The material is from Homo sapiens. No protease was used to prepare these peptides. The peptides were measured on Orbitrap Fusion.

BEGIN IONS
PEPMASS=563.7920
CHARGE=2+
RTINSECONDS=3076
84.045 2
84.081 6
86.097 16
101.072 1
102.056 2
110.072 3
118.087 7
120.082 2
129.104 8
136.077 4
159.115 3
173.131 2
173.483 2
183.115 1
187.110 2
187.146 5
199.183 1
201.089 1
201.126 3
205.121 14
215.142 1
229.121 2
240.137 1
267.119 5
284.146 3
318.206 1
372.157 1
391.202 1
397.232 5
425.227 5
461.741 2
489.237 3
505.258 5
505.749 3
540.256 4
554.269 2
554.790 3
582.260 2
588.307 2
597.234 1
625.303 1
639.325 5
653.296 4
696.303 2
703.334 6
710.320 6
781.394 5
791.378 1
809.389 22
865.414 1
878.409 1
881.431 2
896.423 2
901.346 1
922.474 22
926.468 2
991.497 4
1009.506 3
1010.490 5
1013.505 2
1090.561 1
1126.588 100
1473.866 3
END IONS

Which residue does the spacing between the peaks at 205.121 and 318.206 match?
Between the peaks lies a gap of 113.085, matching leucine or isoleucine (L/I), for which the residue mass is 113.084.

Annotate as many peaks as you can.
y1 118.087; y2 205.121; y3 318.206; y9 926.468; y10 1013.505; b2 201.126; b5 582.260; b6 653.296; b7 710.320; b8 809.389; b9 922.474; b9++ 461.741; b10 1009.506; b10++ 505.258; y2-H2O 187.110; b2-H2O 183.115; b8-H2O 791.378; b10-H2O 991.497; a2 173.131; a6 625.303; a8 781.394; prec-H2O++ 554.790; prec 1126.588; Imm-E-H2O 84.045; Imm-L/I 86.097; Imm-E 102.056; Imm-H 110.072

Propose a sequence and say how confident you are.
LSDEHAGVISV
P(correct): 99%

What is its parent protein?
Ragulator complex protein LAMTOR5 (LAMTOR5, O43504), residues 37 to 47.